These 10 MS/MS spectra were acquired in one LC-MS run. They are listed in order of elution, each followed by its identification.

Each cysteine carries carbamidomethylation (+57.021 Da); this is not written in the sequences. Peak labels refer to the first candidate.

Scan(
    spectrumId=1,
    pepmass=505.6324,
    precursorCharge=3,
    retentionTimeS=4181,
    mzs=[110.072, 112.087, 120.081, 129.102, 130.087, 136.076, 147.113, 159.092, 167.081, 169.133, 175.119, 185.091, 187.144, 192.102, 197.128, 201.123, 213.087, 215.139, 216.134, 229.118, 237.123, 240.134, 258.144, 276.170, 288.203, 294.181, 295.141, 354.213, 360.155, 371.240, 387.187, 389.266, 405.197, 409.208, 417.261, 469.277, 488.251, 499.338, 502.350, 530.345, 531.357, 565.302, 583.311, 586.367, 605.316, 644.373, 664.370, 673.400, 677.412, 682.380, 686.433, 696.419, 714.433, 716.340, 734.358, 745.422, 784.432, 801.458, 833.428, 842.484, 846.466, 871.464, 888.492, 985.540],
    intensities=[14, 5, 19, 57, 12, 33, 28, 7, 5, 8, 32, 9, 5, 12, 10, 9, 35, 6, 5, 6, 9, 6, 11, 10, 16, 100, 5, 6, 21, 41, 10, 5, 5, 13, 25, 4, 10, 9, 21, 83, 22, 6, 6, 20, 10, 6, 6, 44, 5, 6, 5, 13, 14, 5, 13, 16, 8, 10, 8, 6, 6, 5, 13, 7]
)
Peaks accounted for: 112.09 imm. R-NH3 | 120.08 imm. F | 175.12 y1 | 354.21 y3-NH3 | 371.24 y3 | 389.27 a3 | 417.26 b3 | 499.34 y4 | 502.35 a4 | 530.35 b4 | 586.37 y5 | 673.40 y6 | 686.43 a6 | 696.42 b6-H2O | 714.43 b6 | 784.43 y7-NH3 | 801.46 y7 | 842.48 b7 | 871.46 y8-NH3 | 888.49 y8 | 985.54 y9
Rank 1: RFLLPSQSSKPVR (99%)
Modified residues: none; Calculated mass: 1513.8729 Da; Error: +1.6 ppm; Protein's organism: Homo sapiens; Measured neutral mass: 1513.875 Da

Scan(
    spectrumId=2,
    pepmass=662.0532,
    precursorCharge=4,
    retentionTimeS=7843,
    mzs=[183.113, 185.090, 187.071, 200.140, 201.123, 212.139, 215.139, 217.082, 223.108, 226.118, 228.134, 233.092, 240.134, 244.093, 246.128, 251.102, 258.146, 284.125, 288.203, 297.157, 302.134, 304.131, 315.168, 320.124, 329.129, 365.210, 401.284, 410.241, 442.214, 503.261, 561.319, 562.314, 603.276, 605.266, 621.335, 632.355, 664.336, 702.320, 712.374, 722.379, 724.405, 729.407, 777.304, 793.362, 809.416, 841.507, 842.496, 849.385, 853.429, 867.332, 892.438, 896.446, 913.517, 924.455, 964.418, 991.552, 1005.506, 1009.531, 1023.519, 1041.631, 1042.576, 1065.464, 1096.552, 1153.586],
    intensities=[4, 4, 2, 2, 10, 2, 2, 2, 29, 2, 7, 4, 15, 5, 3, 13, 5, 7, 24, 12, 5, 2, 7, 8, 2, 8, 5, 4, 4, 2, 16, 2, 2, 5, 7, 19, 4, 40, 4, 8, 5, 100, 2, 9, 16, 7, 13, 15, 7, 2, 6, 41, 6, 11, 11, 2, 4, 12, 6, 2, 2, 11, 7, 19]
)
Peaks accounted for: 223.11 a2 | 233.09 b2-H2O | 251.10 b2 | 288.20 y2 | 320.12 b3-H2O | 329.13 PAC internal | 365.21 y6²⁺ | 401.28 y3 | 442.21 LPAC internal | 561.32 y4 | 632.36 y5 | 712.37 y6-NH3 | 729.41 y6 | 842.50 y7 | 913.52 y8 | 1042.58 y9
Rank 1: YSSSFCTHDRNTM(+15.99)EALPACLLR (90%)
Modified residues: oxidation on M13; Calculated mass: 2644.1832 Da; Error: +0.2 ppm; Protein's organism: Homo sapiens; Measured neutral mass: 2644.184 Da

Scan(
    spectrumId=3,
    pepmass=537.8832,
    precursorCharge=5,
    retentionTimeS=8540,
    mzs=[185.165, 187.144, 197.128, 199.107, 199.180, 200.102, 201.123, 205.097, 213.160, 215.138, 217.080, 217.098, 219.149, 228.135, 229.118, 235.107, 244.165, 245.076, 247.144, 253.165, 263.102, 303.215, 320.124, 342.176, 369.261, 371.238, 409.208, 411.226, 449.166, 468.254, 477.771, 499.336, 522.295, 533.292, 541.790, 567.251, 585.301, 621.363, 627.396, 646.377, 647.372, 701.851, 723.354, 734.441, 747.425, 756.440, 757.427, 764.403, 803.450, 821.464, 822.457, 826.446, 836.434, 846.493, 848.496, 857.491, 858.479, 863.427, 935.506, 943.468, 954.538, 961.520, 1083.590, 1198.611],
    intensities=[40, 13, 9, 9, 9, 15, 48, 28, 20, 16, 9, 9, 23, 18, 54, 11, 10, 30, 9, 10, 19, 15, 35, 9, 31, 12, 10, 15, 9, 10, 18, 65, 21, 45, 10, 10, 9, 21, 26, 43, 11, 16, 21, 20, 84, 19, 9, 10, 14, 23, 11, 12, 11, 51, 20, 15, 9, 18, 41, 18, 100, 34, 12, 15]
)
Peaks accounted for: 185.17 a2 | 213.16 b2 | 303.22 y2 | 320.12 GFD internal | 369.26 b3 | 449.17 GFDE internal | 468.25 b10²⁺ | 477.77 y8²⁺ | 499.34 y4 | 533.29 y9-H2O²⁺ | 541.79 b11²⁺ | 585.30 b12²⁺ | 627.40 y5 | 701.85 y12²⁺ | 734.44 b8 | 756.44 y6 | 803.45 b9-H2O | 821.46 b9 | 857.49 y7 | 935.51 b10 | 954.54 y8 | 1083.59 y9 | 1198.61 y10
Rank 1: VLRPPGGGSNFSLGFDEPTEQPVRK as its M+1 isotope (90%)
Modified residues: none; Calculated mass: 2683.3718 Da; Protein's organism: Homo sapiens; Measured neutral mass: 2684.380 Da (M+1 peak)

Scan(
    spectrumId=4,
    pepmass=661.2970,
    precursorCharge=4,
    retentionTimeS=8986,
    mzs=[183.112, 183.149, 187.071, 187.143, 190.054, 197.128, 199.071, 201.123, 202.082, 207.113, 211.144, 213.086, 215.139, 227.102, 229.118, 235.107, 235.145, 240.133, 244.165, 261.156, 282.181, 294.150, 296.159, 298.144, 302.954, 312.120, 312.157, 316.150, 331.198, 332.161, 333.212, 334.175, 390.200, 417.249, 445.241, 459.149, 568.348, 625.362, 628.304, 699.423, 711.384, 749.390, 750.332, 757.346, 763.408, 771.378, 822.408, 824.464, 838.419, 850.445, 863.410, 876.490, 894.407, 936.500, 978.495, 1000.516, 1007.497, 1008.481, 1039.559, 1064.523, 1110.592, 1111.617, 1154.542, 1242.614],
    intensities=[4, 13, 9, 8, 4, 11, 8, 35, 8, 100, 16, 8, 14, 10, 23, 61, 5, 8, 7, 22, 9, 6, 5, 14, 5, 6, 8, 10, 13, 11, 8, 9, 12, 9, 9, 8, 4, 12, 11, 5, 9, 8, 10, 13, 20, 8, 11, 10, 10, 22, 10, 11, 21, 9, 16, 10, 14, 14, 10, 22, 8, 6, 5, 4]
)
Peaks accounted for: 207.11 a2 | 235.11 b2 | 261.16 y2 | 316.15 VES internal | 334.18 b3 | 390.20 y3 | 628.30 y5 | 757.35 y6 | 894.41 y7 | 1007.50 y8
Rank 1: AYVESICSNNFDSFLHETHENK as its M+1 isotope (90%)
Modified residues: only the fixed ones; Calculated mass: 2640.1551 Da; Protein's organism: Homo sapiens; Measured neutral mass: 2641.159 Da (M+1 peak)

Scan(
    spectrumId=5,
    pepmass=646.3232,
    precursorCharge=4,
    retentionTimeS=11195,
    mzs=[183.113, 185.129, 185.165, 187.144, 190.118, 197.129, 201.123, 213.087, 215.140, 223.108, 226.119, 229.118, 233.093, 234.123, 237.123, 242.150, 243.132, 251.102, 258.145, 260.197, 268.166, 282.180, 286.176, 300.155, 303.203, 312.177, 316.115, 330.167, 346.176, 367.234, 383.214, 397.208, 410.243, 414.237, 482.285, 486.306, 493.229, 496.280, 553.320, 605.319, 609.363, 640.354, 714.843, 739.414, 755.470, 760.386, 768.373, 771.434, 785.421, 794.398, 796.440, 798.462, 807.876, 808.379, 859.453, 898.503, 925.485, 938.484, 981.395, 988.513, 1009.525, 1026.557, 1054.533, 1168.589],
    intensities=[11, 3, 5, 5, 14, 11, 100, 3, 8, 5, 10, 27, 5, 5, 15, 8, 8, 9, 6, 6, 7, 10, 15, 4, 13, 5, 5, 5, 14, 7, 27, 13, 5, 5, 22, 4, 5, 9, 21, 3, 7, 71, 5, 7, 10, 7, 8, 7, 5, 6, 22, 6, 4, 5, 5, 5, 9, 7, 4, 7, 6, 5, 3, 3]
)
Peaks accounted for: 185.13 AL internal | 201.12 a2 | 229.12 b2 | 242.15 LQ internal | 258.15 VSA internal | 282.18 LPA internal | 312.18 y2 | 316.12 EEG internal | 383.21 y3 | 397.21 b4 | 482.29 y4 | 553.32 y5 | 640.35 y6 | 739.41 y7 | 796.44 y8 | 925.49 y9 | 1054.53 y10
Rank 1: DLPALQEALRDSSMEEGVSAVAHR as its M+1 isotope (90%)
Modified residues: none; Calculated mass: 2580.2602 Da; Protein's organism: Homo sapiens; Measured neutral mass: 2581.264 Da (M+1 peak)

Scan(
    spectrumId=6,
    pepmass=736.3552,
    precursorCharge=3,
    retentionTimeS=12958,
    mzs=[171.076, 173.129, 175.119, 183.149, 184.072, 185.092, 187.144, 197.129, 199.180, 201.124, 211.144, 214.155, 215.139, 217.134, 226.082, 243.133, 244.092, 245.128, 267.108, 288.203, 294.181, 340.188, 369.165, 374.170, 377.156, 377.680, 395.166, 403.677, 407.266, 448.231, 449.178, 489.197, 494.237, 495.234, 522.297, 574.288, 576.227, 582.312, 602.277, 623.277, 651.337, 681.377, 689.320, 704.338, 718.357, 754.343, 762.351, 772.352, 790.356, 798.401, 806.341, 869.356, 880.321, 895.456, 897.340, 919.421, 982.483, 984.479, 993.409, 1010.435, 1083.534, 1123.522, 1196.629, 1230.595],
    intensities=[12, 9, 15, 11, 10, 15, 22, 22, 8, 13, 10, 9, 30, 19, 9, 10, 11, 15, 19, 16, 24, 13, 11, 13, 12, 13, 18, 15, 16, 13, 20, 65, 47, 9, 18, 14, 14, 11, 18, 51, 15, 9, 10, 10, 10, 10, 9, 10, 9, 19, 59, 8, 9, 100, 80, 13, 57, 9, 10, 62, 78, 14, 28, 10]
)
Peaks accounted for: 185.09 SP internal | 187.14 LT-CO internal | 197.13 LT-H2O internal | 215.14 LT internal | 217.13 PF-CO internal | 226.08 EN-H2O internal | 244.09 EN internal | 245.13 PF internal | 267.11 b2 | 294.18 y2 | 369.17 b6²⁺ | 374.17 PFE internal | 377.16 b3-H2O | 395.17 b3 | 407.27 y3 | 448.23 y7²⁺ | 449.18 b7²⁺ | 489.20 PFED internal | 494.24 b4 | 522.30 y4 | 602.28 PFEDI internal | 623.28 b5 | 651.34 y5 | 798.40 y6 | 869.36 a7 | 880.32 b7-NH3 | 895.46 y7 | 897.34 b7 | 982.48 y8 | 993.41 b8-NH3 | 1010.44 b8 | 1083.53 y9 | 1123.52 b9 | 1196.63 y10
Rank 1: HEQVENCLLTSPFEDIFK as its M+1 isotope (90%)
Modified residues: only the fixed ones; Calculated mass: 2205.0412 Da; Protein's organism: Homo sapiens; Measured neutral mass: 2206.044 Da (M+1 peak)

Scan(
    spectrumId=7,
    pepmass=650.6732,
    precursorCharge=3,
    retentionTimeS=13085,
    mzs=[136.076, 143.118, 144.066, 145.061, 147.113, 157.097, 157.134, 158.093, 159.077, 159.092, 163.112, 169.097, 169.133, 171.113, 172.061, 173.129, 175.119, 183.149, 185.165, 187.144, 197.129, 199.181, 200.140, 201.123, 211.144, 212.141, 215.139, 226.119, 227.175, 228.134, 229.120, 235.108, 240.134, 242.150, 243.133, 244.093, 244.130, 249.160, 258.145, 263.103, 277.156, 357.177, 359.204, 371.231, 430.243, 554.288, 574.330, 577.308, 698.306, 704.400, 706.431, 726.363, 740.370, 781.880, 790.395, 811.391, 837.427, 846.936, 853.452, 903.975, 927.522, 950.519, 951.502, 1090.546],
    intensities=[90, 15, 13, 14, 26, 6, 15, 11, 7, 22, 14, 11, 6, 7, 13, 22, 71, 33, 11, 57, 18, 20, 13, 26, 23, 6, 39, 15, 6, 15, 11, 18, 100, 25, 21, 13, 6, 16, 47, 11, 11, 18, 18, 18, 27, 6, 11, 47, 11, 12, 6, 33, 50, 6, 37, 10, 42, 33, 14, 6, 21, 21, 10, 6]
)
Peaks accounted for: 145.06 b1 | 158.09 y1-NH3 | 175.12 y1 | 240.13 b2-H2O | 258.15 b2 | 371.23 b3 | 554.29 y9²⁺ | 726.36 y12²⁺ | 740.37 y6 | 781.88 y13-NH3²⁺ | 790.40 y13²⁺ | 837.43 y7 | 846.94 y14²⁺ | 1090.55 y9-NH3
Rank 1: (+43.01)-TILQCALNRPAFFAER (99%)
Modified residues: carbamylation on the N-terminus; Calculated mass: 1948.9942 Da; Error: +1.9 ppm; Protein's organism: Homo sapiens; Measured neutral mass: 1948.998 Da

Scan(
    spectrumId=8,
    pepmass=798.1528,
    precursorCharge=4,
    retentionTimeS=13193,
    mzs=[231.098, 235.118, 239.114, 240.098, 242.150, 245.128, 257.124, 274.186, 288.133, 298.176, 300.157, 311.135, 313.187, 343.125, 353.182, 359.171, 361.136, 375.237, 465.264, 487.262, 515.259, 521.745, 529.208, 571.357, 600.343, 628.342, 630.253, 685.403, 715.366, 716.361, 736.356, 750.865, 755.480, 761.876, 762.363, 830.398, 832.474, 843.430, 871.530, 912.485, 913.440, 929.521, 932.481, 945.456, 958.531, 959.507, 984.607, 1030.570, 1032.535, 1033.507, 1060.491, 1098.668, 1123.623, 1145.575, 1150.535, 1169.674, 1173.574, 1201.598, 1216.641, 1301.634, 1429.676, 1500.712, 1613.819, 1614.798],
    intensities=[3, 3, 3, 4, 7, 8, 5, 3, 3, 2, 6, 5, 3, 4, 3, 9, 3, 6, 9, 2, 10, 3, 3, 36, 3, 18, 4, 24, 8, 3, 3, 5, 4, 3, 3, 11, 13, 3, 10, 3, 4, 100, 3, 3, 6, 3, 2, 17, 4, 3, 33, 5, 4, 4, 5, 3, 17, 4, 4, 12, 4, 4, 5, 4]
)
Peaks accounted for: 231.10 TE internal | 242.15 LQ internal | 245.13 PF internal | 257.12 QQ internal | 274.19 y2 | 288.13 TW internal | 298.18 PVT internal | 313.19 QAL internal | 359.17 b3 | 361.14 SN(+0.98)GT internal | 375.24 y3 | 465.26 y8²⁺ | 487.26 a5 | 515.26 b5 | 521.75 b10-H2O²⁺ | 571.36 y5 | 600.34 a6 | 628.34 b6 | 685.40 y6 | 715.37 b7 | 736.36 y13-H2O²⁺ | 750.87 b14²⁺ | 830.40 b8 | 832.47 y7 | 912.49 y8-NH3 | 913.44 b9-H2O | 929.52 y8 | 1030.57 y9 | 1060.49 b10 | 1145.58 a11 | 1173.57 b11 | 1216.64 y10 | 1301.63 b12 | 1429.68 b13 | 1500.71 b14 | 1613.82 b15
Rank 1: DRSGVISDTELQQALSN(+0.98)GTWTPFNPVTVR (95%)
Modified residues: deamidation on N17; Calculated mass: 3188.5738 Da; Error: +2.6 ppm; Protein's organism: Homo sapiens; Measured neutral mass: 3188.582 Da

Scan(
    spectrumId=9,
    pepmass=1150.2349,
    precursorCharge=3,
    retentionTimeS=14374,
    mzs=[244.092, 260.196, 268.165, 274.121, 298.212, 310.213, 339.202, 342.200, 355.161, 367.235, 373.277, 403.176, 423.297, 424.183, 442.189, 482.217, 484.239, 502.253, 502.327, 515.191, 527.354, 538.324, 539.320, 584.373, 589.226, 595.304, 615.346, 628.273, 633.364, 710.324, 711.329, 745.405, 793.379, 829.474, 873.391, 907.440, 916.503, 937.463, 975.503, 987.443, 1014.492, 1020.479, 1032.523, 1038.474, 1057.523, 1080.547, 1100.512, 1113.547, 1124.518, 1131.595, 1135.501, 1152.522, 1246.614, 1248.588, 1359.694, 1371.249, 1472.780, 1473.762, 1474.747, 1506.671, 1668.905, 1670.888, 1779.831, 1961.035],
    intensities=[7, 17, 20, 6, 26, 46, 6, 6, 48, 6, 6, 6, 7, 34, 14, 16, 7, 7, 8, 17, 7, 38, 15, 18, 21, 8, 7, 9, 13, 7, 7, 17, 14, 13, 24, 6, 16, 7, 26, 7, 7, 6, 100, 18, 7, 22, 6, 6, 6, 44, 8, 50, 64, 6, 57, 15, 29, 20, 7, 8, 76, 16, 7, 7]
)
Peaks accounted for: 244.09 EN internal | 260.20 y2 | 274.12 CL internal | 298.21 b3 | 310.21 LPV internal | 342.20 ILD internal | 355.16 PQE internal | 373.28 y3 | 423.30 LPVI internal | 502.33 y4 | 515.19 PQEC internal | 538.32 PVILD internal | 615.35 b6-H2O | 628.27 PQECL internal | 633.36 b6 | 745.41 y6 | 793.38 b7 | 907.44 b9 | 975.50 y8 | 1014.49 y9-H2O | 1020.48 b10-H2O | 1032.52 y9 | 1038.47 b10 | 1124.52 a11 | 1131.60 y10 | 1135.50 b11-NH3 | 1152.52 b11 | 1246.61 y11 | 1359.69 y12 | 1472.78 y13 | 1506.67 b14 | 1668.91 y15
Rank 1: LALYTACGGMNPQECLPVILDVGTENEELLK as its M+1 isotope (90%)
Modified residues: only the fixed ones; Calculated mass: 3446.6772 Da; Protein's organism: Homo sapiens; Measured neutral mass: 3447.683 Da (M+1 peak)

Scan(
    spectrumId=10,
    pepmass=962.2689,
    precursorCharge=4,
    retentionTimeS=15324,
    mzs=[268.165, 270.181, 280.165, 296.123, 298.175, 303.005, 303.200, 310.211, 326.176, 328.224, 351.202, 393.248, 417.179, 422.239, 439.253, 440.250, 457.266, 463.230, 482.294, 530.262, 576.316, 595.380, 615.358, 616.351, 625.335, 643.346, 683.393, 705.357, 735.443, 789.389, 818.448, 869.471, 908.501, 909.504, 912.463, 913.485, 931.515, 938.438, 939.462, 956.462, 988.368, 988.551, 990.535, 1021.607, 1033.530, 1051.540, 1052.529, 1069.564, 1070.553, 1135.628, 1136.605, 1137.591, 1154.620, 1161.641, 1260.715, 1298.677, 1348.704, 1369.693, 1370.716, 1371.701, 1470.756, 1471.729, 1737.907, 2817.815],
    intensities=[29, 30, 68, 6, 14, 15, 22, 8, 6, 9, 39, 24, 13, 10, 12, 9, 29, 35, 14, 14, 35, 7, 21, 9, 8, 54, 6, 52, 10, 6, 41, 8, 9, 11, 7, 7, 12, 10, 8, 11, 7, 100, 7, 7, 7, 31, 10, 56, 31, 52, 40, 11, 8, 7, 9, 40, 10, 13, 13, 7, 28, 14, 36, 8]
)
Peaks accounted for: 268.17 PGL internal | 280.17 PLS-H2O internal | 298.18 PLS internal | 303.20 y3 | 310.21 b3-H2O | 328.22 b3 | 417.18 TEW internal | 439.25 b4-H2O | 440.25 PGLTA internal | 457.27 b4 | 463.23 y4 | 482.29 PLSLA internal | 530.26 LTEW internal | 576.32 y5 | 595.38 PLSLAL internal | 625.34 b5-H2O | 643.35 b5 | 705.36 y6 | 818.45 y7 | 869.47 y16²⁺ | 931.52 y8 | 956.46 b8 | 988.55 y9 | 1051.54 b9-H2O | 1069.56 b9 | 1135.63 y10 | 1298.68 y11 | 1348.70 b12-H2O | 1369.69 y12 | 1470.76 y13 | 1737.91 y16
Rank 1: LLTEWPDTIPLSLALGTVGMPGLTAYFGLLEICGVK (90%)
Modified residues: only the fixed ones; Calculated mass: 3845.0399 Da; Error: +1.7 ppm; Protein's organism: Homo sapiens; Measured neutral mass: 3845.046 Da

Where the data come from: The sample material stems from Homo sapiens. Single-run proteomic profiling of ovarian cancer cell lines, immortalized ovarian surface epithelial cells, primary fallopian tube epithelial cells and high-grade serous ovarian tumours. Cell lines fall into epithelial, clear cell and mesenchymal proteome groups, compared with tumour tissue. Sample details: material: cell line; strain: OVKATE. Digestion: trypsin. The fragments were produced by HCD.